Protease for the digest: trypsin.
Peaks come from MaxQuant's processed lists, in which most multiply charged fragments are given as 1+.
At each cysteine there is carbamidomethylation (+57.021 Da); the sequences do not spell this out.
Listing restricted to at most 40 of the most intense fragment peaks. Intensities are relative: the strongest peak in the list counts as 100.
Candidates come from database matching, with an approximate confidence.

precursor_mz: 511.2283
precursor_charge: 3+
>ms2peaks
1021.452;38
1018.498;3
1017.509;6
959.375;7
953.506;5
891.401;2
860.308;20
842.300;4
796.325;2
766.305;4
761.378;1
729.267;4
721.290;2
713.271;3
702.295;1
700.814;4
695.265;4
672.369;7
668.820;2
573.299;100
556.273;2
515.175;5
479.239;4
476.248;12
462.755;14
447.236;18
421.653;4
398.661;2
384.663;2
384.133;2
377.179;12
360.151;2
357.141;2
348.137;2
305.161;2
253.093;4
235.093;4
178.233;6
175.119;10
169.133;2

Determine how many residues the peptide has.
13 residues.

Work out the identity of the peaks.
175.119 -> y1 | 377.179 -> y3 | 476.248 -> y4 | 573.299 -> y5 | 672.369 -> y6 | 1017.509 -> y9 | 700.814 -> y12++ | 515.175 -> b4 | 713.271 -> b6 | 357.141 -> b6++ | 860.308 -> b7 | 959.375 -> b8 | 360.151 -> y3-NH3 | 556.273 -> y5-NH3 | 953.506 -> y9-CH4SO | 668.820 -> y12-CH4SO++ | 695.265 -> b6-H2O | 348.137 -> b6-H2O++ | 842.300 -> b7-H2O | 421.653 -> b7-H2O++ | 235.093 -> a2 | 253.093 -> internal DH | 384.133 -> internal MDH

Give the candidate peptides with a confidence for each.
MMDHPTM[Oxidation]VPVSDR
Confidence in the match: firm, 99%

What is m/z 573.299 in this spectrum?
m/z 573.299 is assigned as y5, that is, the last 5 residues (PVSDR), charge 1+.